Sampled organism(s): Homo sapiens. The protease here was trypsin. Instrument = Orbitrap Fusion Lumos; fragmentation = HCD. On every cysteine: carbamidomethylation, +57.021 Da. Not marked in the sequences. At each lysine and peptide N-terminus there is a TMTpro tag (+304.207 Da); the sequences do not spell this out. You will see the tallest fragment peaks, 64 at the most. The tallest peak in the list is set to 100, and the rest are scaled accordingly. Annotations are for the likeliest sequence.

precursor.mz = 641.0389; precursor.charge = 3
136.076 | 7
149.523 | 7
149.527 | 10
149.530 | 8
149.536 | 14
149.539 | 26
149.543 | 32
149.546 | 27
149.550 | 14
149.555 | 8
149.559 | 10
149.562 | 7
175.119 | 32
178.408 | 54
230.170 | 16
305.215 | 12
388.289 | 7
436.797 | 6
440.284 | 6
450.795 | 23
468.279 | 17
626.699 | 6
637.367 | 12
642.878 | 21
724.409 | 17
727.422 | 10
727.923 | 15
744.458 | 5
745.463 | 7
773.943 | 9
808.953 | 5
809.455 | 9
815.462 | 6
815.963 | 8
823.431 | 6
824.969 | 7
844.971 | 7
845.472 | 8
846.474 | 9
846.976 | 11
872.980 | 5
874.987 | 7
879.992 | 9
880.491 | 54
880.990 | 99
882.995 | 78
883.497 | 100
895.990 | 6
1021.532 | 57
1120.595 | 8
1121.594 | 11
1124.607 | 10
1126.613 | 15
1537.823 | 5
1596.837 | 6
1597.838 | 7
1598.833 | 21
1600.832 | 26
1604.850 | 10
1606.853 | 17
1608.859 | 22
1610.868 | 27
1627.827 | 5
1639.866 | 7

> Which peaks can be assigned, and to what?
imm. Y at 136.076, y1 at 175.119, cleaved tag at 305.215, a1 at 440.284, b2++ at 450.795, b1 at 468.279, y5 at 637.367, b6++ at 642.878, b7++ at 724.409, y10++ at 727.422, y10++ M+1 at 727.923, b8++ at 773.943, b9-H2O++ at 815.462, b9-H2O++ M+1 at 815.963, y7 at 823.431, y9 at 1021.532

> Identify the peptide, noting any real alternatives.
YKPTGEYVTVR (0.99)

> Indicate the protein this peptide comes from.
STE20-related kinase adapter protein alpha (STRADA, Q7RTN6), residues 90 to 100.

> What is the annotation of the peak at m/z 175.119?
The annotation at m/z 175.119 is y1, which stands for the last residue (R), charge 1+.

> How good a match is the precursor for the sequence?
Theoretical m/z 641.0395; mass error -0.9 ppm.

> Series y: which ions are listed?
y1, y5, y7, y9 and y10.